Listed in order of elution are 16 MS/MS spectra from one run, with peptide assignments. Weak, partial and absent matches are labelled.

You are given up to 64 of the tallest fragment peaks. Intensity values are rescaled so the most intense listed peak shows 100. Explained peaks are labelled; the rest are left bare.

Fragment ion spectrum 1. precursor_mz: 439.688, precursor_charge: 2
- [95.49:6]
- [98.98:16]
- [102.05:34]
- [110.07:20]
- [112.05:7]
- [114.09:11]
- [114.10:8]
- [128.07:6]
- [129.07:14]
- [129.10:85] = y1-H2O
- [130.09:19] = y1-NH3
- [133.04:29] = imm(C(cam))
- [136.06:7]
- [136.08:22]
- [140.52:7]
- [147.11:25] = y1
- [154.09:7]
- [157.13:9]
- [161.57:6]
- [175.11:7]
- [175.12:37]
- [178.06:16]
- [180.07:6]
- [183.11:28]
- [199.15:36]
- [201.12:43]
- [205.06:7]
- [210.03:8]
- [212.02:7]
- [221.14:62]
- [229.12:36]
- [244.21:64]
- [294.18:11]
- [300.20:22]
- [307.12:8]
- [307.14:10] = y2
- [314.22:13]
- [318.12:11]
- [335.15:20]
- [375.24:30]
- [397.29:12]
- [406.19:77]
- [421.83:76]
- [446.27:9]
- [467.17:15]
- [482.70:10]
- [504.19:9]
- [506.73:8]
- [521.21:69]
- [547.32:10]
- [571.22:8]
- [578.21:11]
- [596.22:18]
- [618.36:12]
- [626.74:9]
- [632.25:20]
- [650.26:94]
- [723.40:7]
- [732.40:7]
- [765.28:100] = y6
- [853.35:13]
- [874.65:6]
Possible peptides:
* INNDDC(+57.02)K (0.45)
* anything else (0.55)

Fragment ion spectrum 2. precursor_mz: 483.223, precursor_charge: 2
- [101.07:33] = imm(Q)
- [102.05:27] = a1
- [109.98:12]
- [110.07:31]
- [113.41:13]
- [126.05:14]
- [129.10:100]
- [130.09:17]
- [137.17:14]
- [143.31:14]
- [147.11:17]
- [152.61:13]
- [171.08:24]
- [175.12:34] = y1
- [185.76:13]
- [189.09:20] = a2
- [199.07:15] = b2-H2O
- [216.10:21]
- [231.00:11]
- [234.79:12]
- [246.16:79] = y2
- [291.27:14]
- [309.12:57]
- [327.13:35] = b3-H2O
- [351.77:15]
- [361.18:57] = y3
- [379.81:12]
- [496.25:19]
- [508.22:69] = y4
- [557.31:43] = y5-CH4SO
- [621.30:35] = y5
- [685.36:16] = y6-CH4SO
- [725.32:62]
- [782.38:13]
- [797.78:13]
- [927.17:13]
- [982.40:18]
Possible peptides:
* ESQLM(+15.99)DAR (0.95)
Molecular formula: C37H64N12O16S | Theoretical neutral mass: 964.4284 Da | Bonds covered: 5 of 7

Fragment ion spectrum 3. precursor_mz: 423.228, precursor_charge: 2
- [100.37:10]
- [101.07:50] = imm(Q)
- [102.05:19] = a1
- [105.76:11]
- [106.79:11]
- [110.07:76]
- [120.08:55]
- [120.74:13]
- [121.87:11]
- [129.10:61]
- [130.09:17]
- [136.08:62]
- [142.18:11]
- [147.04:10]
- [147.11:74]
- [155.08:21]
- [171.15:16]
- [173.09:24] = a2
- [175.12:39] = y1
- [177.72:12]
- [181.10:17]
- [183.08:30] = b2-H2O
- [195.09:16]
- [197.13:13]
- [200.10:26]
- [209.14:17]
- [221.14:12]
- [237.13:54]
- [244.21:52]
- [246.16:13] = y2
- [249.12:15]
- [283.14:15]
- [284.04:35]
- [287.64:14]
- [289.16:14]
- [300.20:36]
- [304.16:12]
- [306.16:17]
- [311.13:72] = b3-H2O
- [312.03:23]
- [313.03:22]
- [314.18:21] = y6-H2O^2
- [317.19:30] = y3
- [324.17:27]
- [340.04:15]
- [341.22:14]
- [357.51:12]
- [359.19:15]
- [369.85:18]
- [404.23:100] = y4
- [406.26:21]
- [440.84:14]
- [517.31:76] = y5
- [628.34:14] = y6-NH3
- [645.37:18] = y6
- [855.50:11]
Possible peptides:
* EAQLSAAR (0.99)
Molecular formula: C34H60N12O13 | Theoretical neutral mass: 844.4403 Da | Bonds covered: 6 of 7

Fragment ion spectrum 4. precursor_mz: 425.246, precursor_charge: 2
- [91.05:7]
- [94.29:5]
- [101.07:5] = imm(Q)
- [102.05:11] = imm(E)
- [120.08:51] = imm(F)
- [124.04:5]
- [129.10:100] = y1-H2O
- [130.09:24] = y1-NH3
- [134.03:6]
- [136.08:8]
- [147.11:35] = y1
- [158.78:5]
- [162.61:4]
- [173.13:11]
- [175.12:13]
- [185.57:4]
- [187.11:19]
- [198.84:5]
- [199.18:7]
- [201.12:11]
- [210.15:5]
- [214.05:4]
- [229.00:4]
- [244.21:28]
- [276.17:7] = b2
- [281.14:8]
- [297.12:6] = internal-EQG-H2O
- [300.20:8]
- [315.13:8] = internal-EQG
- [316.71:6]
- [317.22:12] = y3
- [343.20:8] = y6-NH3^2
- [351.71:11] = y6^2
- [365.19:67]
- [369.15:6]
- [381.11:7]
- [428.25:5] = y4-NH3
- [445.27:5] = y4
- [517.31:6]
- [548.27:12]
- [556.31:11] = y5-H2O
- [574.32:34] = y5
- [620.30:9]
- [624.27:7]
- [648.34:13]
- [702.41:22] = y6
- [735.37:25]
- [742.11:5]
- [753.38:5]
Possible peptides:
* FKEQGLK (0.90)
Molecular formula: C39H64N10O11 | Theoretical neutral mass: 848.4756 Da | Bonds covered: 5 of 6

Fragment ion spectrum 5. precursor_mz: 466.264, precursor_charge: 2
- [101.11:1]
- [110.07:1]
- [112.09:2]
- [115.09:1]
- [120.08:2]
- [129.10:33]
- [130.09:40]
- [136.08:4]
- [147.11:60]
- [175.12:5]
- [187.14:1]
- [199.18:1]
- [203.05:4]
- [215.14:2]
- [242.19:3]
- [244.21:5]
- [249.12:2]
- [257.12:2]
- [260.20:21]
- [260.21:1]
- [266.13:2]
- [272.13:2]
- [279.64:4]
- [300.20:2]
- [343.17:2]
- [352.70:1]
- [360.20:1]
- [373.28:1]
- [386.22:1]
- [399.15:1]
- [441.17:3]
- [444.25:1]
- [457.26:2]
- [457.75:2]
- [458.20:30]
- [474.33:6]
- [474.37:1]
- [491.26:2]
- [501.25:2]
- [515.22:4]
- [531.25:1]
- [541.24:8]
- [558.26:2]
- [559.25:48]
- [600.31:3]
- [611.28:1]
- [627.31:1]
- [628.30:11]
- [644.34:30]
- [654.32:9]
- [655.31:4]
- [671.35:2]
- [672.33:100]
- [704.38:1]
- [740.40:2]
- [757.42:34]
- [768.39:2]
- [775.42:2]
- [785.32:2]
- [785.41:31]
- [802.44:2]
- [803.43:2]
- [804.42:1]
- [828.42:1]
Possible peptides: unassigned

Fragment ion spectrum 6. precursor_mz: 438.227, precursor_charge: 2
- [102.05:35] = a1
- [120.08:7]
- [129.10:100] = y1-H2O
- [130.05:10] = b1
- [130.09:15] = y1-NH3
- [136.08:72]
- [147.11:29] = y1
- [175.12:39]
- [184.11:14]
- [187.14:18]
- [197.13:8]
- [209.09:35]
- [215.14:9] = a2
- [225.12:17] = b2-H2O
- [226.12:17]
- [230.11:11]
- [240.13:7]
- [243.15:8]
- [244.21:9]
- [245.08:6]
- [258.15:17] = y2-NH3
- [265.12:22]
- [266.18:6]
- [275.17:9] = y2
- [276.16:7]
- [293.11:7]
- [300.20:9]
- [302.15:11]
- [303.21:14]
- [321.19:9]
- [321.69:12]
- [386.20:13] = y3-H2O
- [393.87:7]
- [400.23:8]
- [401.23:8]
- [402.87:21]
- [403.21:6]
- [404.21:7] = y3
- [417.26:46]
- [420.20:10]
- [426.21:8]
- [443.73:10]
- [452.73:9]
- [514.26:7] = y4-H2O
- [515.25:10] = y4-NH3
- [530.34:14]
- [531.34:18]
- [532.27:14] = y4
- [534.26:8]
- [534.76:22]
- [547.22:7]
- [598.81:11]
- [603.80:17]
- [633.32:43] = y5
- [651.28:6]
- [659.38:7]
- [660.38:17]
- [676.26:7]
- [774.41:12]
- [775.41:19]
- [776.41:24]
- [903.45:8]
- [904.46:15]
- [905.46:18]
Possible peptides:
* (+42.01)-SLTQEQK (0.98)
Molecular formula: C36H62N10O15 | Theoretical neutral mass: 874.4396 Da | Bonds covered: 6 of 6

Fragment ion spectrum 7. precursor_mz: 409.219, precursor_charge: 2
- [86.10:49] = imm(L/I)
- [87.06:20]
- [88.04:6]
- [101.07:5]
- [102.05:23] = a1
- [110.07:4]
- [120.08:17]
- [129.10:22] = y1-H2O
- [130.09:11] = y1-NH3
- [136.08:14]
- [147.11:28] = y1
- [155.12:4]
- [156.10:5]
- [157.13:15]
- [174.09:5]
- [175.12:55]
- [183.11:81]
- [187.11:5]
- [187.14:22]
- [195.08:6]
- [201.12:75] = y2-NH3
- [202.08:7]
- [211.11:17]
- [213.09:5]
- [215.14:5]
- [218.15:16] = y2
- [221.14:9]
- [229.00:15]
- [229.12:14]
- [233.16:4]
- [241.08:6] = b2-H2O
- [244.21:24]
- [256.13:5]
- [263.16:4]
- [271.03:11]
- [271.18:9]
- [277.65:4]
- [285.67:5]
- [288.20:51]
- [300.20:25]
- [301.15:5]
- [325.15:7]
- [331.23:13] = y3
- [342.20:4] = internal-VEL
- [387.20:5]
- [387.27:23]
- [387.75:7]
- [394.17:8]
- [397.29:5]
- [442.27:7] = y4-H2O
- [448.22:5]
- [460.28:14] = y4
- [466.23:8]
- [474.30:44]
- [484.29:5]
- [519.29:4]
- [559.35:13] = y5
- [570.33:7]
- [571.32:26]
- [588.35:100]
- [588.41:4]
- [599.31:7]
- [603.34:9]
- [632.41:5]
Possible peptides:
* EEVELAK (0.90)
Molecular formula: C35H60N8O14 | Theoretical neutral mass: 816.4229 Da | Bonds covered: 5 of 6

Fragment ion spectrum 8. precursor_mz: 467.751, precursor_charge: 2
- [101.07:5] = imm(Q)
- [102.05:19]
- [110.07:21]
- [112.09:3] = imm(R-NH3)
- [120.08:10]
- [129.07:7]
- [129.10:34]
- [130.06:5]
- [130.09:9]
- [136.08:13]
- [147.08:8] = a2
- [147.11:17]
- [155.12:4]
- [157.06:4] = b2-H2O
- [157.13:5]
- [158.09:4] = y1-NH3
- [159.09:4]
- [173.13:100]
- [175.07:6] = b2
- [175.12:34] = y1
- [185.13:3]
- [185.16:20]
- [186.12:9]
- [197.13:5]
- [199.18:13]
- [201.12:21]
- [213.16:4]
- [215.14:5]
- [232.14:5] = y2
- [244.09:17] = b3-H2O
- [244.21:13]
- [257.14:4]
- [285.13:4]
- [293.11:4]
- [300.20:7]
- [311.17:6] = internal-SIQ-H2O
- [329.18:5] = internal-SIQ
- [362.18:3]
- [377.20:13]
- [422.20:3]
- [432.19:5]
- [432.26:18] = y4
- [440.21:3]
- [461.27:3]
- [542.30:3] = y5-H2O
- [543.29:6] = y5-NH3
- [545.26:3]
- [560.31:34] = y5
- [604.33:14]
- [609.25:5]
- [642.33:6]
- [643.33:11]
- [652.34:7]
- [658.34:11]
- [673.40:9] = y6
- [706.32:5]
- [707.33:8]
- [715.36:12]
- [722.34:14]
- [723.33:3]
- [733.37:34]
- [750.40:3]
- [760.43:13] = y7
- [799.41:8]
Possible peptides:
* SSSIQSIGR (0.98)
Molecular formula: C37H67N13O15 | Theoretical neutral mass: 933.4880 Da | Bonds covered: 6 of 8

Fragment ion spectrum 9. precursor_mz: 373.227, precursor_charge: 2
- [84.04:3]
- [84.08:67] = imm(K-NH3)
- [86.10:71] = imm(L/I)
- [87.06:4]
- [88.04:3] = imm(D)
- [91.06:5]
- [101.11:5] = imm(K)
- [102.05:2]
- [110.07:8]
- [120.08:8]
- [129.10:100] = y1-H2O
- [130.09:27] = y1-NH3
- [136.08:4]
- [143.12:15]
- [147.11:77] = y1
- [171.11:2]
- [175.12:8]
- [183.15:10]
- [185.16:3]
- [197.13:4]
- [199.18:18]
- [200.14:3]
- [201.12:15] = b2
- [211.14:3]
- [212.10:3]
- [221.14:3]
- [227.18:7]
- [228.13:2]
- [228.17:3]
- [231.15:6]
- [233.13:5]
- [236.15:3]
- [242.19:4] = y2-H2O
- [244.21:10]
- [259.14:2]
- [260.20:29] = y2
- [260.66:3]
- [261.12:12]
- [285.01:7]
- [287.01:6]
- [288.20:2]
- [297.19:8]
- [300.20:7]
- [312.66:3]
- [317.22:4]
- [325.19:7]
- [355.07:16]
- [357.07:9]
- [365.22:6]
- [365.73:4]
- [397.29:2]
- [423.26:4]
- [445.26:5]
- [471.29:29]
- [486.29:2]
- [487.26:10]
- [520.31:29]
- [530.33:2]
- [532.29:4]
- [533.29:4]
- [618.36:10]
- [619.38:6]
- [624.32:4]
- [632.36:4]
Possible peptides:
* SIGDILK (0.35)
* IVADSIK (0.30)
* anything else (0.35)

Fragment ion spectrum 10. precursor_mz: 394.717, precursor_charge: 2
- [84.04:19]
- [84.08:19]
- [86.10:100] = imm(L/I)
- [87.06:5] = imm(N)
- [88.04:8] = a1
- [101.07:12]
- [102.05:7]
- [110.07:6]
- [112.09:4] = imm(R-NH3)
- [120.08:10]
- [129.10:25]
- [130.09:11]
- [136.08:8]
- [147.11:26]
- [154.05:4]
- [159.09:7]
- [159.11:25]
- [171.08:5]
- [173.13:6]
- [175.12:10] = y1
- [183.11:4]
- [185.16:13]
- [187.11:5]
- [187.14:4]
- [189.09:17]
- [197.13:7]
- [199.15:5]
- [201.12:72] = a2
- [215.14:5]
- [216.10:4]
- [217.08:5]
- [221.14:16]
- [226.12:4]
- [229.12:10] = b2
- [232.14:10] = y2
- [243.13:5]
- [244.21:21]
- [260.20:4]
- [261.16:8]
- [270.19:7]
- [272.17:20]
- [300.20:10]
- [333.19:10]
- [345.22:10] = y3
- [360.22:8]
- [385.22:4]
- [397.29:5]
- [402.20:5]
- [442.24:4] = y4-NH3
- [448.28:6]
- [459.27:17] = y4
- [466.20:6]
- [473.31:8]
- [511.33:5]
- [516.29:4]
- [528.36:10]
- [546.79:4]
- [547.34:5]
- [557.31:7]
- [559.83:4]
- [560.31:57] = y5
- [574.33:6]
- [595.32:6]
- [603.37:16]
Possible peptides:
* DLTNLGR (0.75)
* anything else (0.25)

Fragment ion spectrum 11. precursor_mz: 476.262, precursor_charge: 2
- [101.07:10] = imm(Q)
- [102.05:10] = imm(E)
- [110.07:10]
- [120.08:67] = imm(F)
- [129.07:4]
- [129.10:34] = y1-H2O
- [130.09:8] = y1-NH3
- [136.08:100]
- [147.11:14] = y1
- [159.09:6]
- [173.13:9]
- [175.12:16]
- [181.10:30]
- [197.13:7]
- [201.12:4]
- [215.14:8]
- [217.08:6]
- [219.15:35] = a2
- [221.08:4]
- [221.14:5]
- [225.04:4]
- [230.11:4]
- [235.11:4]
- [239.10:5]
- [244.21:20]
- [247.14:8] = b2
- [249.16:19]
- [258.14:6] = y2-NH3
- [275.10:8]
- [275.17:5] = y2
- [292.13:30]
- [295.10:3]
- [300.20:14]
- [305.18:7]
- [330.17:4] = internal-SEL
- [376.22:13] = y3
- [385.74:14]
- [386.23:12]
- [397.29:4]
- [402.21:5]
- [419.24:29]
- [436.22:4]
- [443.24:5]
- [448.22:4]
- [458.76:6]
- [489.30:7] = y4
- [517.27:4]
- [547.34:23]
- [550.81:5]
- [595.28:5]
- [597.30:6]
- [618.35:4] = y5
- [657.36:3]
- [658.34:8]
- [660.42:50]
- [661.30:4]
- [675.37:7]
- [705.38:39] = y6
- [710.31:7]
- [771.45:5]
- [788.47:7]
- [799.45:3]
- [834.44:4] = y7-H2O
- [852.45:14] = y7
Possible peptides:
* VFSELTQK (0.99)
Molecular formula: C43H70N10O14 | Theoretical neutral mass: 950.5073 Da | Bonds covered: 7 of 7

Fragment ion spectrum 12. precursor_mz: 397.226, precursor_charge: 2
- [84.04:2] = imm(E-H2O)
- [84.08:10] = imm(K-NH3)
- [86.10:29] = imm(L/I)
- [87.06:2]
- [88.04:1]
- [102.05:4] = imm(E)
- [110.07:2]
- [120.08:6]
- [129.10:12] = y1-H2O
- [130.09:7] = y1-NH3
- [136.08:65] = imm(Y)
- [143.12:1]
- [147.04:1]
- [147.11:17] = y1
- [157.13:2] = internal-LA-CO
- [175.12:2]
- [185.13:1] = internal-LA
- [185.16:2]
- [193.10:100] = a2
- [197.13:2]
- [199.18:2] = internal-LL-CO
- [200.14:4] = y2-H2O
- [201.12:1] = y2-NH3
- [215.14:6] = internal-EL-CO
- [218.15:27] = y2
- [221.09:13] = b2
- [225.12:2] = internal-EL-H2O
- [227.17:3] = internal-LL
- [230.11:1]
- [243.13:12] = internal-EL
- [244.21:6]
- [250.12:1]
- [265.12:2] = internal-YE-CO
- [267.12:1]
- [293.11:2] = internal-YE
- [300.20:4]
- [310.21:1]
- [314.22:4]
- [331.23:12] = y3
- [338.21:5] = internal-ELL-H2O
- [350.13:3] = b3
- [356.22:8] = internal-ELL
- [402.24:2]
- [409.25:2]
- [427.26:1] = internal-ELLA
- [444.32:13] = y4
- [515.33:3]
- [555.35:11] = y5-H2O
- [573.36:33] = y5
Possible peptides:
* GYELLAK (0.80)
* anything else (0.20)

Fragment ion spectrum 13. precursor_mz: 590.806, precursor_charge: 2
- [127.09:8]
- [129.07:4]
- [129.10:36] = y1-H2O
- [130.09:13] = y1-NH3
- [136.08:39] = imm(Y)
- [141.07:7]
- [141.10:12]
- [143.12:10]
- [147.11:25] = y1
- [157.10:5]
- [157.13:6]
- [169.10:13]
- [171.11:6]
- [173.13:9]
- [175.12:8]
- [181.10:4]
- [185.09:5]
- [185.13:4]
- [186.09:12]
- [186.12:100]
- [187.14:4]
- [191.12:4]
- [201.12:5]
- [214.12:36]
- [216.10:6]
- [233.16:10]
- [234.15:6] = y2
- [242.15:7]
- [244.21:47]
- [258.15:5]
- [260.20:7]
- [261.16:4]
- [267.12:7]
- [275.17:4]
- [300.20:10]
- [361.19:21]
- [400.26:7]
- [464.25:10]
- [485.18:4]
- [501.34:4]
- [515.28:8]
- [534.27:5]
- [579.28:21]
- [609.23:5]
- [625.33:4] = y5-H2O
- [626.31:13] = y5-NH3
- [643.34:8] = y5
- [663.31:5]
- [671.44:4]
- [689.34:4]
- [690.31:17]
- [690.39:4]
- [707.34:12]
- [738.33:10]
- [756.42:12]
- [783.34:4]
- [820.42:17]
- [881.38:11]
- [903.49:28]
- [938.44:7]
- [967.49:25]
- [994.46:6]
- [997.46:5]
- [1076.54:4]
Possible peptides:
* KDFFFYVSK (0.55)
* anything else (0.45)

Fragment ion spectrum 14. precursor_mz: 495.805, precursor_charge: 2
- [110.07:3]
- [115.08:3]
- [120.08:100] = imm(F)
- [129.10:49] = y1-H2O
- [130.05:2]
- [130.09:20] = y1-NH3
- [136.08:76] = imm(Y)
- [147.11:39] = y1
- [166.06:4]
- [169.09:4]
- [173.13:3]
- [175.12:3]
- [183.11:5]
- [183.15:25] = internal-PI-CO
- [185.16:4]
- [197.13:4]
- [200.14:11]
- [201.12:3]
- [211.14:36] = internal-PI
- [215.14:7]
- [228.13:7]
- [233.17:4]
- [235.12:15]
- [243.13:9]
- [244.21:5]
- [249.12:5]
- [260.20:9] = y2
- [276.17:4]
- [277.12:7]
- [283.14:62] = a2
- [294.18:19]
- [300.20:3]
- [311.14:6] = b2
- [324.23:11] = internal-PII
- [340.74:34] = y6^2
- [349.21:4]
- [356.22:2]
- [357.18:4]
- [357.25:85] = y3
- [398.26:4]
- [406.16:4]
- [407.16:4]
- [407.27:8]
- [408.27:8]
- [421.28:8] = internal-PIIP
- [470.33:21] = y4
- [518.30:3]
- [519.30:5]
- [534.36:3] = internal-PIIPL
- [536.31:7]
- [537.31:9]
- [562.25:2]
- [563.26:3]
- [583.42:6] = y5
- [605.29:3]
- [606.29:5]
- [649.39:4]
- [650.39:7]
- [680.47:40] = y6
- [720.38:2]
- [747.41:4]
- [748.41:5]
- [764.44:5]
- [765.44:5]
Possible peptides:
* FYPIIPLK (0.95)
Molecular formula: C52H79N9O10 | Theoretical neutral mass: 989.5950 Da | Bonds covered: 6 of 7
Likely co-fragmented peptide: AKFEELNLELFK (3+, m/z 494.27): b2 200.14, y2 294.18, y3 407.27, y4 536.31, b5 605.29, y5 649.39

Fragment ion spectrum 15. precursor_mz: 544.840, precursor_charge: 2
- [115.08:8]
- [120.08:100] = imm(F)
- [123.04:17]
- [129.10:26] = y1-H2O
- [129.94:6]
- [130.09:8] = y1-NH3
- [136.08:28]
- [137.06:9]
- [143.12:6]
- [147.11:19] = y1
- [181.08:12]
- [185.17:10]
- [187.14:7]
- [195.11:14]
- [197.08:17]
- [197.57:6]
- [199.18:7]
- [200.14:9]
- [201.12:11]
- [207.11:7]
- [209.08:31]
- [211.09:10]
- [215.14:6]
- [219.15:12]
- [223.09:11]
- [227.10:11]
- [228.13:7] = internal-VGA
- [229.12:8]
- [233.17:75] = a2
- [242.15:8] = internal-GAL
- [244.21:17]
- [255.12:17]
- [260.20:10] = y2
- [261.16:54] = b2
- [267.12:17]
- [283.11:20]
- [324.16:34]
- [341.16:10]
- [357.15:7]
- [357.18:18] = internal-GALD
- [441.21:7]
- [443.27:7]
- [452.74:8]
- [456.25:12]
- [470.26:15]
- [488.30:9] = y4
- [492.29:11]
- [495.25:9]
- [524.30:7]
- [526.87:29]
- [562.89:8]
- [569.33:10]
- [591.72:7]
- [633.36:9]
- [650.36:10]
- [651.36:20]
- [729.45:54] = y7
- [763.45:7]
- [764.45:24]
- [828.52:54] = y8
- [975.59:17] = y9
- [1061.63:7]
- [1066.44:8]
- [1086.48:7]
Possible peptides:
* IFVGALDILK (0.95)
Molecular formula: C53H89N11O13 | Theoretical neutral mass: 1087.6641 Da | Bonds covered: 6 of 9

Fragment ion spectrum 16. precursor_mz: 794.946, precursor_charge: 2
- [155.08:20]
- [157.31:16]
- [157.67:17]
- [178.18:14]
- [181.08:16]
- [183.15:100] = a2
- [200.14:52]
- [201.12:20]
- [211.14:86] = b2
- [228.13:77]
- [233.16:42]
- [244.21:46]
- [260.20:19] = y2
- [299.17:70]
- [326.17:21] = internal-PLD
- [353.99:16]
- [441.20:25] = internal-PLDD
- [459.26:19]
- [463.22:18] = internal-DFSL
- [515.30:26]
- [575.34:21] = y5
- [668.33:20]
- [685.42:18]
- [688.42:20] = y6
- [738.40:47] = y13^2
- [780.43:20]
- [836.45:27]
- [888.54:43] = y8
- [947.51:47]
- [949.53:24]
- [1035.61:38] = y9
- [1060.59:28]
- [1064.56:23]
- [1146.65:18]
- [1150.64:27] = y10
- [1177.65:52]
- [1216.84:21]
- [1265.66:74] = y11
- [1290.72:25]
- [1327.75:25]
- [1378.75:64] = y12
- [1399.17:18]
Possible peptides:
* LPLDDFSLLDLSLK (0.99)
Molecular formula: C74H121N15O23 | Theoretical neutral mass: 1587.8760 Da | Bonds covered: 9 of 13

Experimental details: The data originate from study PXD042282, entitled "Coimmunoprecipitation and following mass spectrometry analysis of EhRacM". The sample derives from Entamoeba histolytica HM-1:IMSS. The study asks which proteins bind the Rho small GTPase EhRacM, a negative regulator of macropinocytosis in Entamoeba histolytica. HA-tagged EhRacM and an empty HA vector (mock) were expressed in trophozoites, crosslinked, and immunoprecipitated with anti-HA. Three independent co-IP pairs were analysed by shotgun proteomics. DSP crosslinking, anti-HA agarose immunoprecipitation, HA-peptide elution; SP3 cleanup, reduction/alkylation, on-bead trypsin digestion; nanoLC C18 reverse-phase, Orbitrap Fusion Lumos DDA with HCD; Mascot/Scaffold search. The sample: strain: HM-1:IMSS; material: trophozoites; genotype: HA-EhRacM overexpression; treatment: DSP crosslinking; medium: BIS medium; extract: anti-HA co-immunoprecipitation eluate. The peptides come from proteins digested with trypsin. The data come from Orbitrap Fusion Lumos.